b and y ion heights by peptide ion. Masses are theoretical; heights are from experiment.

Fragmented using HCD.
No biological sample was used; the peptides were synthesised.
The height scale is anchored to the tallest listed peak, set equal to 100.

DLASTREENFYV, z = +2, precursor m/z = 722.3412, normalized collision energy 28
118.086, 6 (y1) | 229.118, 28 (b2) | 281.150, 54 (y2) | 300.155, 9 (b3) | 387.193, 4 (b7^2)
508.736, 15 (b9^2) | 582.270, 29 (b10^2) | 663.802, 5 (b11^2) | 773.379, 5 (b7) | 902.421, 11 (b8)
1016.464, 50 (b9) | 1057.495, 4 (y8) | 1144.527, 13 (y9) | 1163.533, 100 (b10) | 1215.564, 12 (y10)
1326.596, 5 (b11)

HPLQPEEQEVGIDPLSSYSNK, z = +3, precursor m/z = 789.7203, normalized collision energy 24
147.113, 2 (y1) | 235.119, 9 (b2) | 261.156, 4 (y2) | 348.188, 9 (y3) | 351.682, 4 (b6^2)
416.203, 7 (b7^2) | 448.230, 46 (y8^2) | 476.262, 32 (b4) | 480.233, 15 (b8^2) | 505.743, 15 (y9^2)
511.251, 8 (y4) | 544.754, 92 (b9^2) | 590.796, 5 (y11^2) | 594.288, 31 (b10^2) | 598.283, 11 (y5)
622.799, 49 (b11^2) | 640.330, 10 (y12^2) | 679.341, 11 (b12^2) | 685.315, 21 (y6) | 702.357, 16 (b6)
736.854, 2 (b13^2) | 785.381, 4 (b14^2) | 798.399, 6 (y7) | 831.400, 13 (b7) | 841.923, 2 (b15^2)
895.452, 100 (y8) | 946.450, 2 (y17^2) | 959.458, 20 (b8) | 1010.479, 86 (y9) | 1088.501, 60 (b9)
1123.563, 18 (y10) | 1180.584, 97 (y11) | 1187.569, 19 (b10) | 1244.591, 38 (b11) | 1279.653, 16 (y12)
1357.675, 8 (b12) | 1408.695, 2 (y13) | 1472.702, 12 (b13)

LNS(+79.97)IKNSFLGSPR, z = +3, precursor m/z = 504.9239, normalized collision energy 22
175.119, 1 (y1) | 228.134, 5 (b2) | 265.158, 12 (y5^2) | 272.172, 4 (y2) | 338.692, 3 (y6^2)
359.204, 6 (y3) | 395.133, 2 (b3) | 416.225, 100 (y4) | 419.197, 4 (b7^2) | 492.731, 9 (b8^2)
503.277, 7 (y9^2) | 508.217, 3 (b4) | 529.309, 62 (y5) | 549.273, 7 (b9^2) | 559.819, 3 (y10^2)
577.784, 1 (b10^2) | 636.312, 1 (b5) | 643.319, 9 (y11^2) | 676.378, 4 (y6) | 700.340, 9 (y12^2)
763.410, 1 (y7) | 837.387, 8 (b7) | 877.453, 1 (y8) | 984.455, 18 (b8)

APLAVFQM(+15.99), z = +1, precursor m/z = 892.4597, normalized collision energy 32
166.053, 11 (y1) | 169.097, 12 (b2) | 282.181, 75 (b3) | 294.112, 31 (y2) | 353.218, 100 (b4)
441.180, 42 (y3) | 452.287, 83 (b5) | 540.249, 11 (y4) | 599.355, 28 (b6) | 611.286, 3 (y5)
727.414, 13 (b7) | 821.423, 5 (y7)

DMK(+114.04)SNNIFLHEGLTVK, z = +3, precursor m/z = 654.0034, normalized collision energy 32
147.113, 51 (y1) | 246.181, 18 (y2) | 247.075, 15 (b2) | 347.229, 15 (y3) | 392.222, 38 (y7^2)
402.669, 5 (b6^2) | 448.764, 11 (y8^2) | 489.213, 54 (b3) | 517.334, 28 (y5) | 522.298, 22 (y9^2)
576.245, 6 (b4) | 578.840, 10 (y10^2) | 635.861, 15 (y11^2) | 646.377, 51 (y6) | 690.288, 5 (b5)
692.883, 21 (y12^2) | 736.399, 100 (y13^2) | 783.436, 92 (y7) | 804.331, 12 (b6) | 857.468, 36 (y14^2)
896.520, 58 (y8) | 917.415, 10 (b7) | 1043.588, 91 (y9) | 1156.672, 13 (y10)

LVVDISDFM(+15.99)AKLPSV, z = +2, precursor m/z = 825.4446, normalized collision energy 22
205.118, 2 (y2) | 213.160, 12 (b2) | 302.171, 100 (y3) | 312.228, 5 (b3) | 415.255, 11 (y4)
427.255, 10 (b4) | 540.339, 10 (b5) | 543.350, 6 (y5) | 614.387, 4 (y6) | 618.321, 5 (b11^2)
627.371, 3 (b6) | 674.863, 5 (b12^2) | 719.368, 10 (y13^2) | 723.389, 5 (b13^2) | 742.398, 2 (b7)
761.423, 3 (y7) | 766.905, 6 (b14^2) | 889.467, 2 (b8) | 908.491, 3 (y8) | 1023.518, 4 (y9)
1036.502, 2 (b9) | 1107.539, 4 (b10) | 1110.550, 16 (y10) | 1223.634, 3 (y11) | 1235.634, 8 (b11)
1338.661, 6 (y12) | 1348.718, 50 (b12) | 1437.729, 3 (y13)